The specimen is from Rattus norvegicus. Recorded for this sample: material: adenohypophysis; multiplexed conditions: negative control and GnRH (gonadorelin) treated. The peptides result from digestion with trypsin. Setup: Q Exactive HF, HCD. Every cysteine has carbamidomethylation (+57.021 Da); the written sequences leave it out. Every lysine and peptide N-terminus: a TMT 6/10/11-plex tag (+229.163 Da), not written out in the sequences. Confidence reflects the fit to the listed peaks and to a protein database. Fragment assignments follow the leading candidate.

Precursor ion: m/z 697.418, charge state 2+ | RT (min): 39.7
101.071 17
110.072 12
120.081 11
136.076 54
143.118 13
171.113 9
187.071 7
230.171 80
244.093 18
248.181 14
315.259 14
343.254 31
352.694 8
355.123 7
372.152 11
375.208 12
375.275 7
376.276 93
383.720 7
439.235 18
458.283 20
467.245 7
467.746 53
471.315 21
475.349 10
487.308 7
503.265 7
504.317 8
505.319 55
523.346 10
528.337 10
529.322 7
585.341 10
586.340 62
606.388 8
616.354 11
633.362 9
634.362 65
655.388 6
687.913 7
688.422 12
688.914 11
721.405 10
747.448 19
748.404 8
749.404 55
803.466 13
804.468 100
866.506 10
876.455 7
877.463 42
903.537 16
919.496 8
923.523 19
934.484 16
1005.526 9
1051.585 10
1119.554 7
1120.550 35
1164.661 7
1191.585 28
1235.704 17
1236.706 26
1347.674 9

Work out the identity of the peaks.
mz,ion
376.276,y_1
230.171,tag ion
136.076,Y immonium
343.254,b_1
471.315,b_2
923.523,y_6
101.071,Q immonium
315.259,a_1
688.422,prec-H2O(2+)
688.914,prec-NH3(2+)
475.349,y_2
866.506,y_5
1051.585,y_7
528.337,b_3
919.496,b_6
606.388,y_3

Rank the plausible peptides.
LQGPYMVK
Assignment confidence: 0.99
Next best: none close

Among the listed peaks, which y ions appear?
y1, y2, y3, y5, y6 and y7.